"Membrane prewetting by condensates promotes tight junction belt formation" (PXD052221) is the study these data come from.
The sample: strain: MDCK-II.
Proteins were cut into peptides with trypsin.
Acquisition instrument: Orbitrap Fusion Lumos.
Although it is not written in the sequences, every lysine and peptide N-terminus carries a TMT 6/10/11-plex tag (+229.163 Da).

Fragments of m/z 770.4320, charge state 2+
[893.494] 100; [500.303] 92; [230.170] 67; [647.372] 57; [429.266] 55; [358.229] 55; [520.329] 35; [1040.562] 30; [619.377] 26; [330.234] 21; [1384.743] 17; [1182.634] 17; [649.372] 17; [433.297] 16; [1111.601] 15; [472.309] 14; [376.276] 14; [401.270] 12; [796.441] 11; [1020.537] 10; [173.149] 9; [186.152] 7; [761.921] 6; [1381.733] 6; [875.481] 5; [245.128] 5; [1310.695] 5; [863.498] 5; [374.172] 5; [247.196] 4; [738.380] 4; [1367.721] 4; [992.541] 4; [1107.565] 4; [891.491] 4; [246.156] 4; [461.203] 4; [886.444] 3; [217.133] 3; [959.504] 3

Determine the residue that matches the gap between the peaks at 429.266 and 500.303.
The gap is 71.037, which matches alanine (A), residue mass 71.037.

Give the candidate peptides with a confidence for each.
QAAFPFESGK (prob. 0.99)

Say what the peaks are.
mz,ion
217.133,internal FP-CO
230.170,tag ion
245.128,internal FP
330.234,a1
358.229,b1
374.172,internal PFE
376.276,y1
401.270,a2
429.266,b2
433.297,y2
461.203,internal PFES
472.309,a3
500.303,b3
520.329,y3
619.377,a4
647.372,b4
649.372,y4
761.921,prec-NH3++
796.441,y5
863.498,a6
875.481,y6-H2O
891.491,b6
893.494,y6
992.541,a7
1020.537,b7
1040.562,y7
1107.565,b8
1111.601,y8
1182.634,y9

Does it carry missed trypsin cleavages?
There are none.

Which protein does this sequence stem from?
Galectin-3 (LGALS3, P38486), residues 233 to 242; it is shared, with other genes numbering 1.

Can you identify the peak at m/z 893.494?
The ion y6 gives the peak at m/z 893.494; it corresponds to the last 6 residues (PFESGK), charge 1+.